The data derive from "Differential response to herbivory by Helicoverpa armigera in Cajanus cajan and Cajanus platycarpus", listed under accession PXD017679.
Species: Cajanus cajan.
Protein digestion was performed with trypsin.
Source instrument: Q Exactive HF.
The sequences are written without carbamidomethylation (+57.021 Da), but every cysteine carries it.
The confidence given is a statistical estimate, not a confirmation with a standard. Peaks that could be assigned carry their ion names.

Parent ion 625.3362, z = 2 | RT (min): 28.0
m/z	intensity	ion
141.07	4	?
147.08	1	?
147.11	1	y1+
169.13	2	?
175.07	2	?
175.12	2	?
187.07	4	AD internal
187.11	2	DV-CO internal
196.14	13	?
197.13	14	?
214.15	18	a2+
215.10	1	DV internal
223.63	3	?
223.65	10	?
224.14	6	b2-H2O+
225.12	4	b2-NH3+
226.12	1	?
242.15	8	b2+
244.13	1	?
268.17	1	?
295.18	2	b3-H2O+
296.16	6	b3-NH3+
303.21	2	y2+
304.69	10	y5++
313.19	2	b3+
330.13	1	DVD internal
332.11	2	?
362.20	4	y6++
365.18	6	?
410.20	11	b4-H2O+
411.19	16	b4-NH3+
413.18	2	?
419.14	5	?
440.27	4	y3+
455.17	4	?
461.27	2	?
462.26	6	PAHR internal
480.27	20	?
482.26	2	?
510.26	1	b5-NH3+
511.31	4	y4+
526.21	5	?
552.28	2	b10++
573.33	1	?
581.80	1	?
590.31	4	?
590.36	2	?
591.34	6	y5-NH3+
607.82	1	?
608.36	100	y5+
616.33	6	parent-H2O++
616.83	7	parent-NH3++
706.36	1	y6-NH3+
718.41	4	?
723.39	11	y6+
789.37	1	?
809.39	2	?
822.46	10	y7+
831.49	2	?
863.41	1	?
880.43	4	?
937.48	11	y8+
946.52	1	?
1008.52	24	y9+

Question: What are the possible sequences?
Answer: {"QLADVDPAHRK": "confident, 99%"}
Likely also present: SSEDLKEVTNK, charge 2, m/z 625.32; its peaks: b2+ 175.07, b4+ 419.14, y4+ 461.27, y5+ 590.31, y6+ 718.41, b7+ 789.37, y7+ 831.49, y8+ 946.52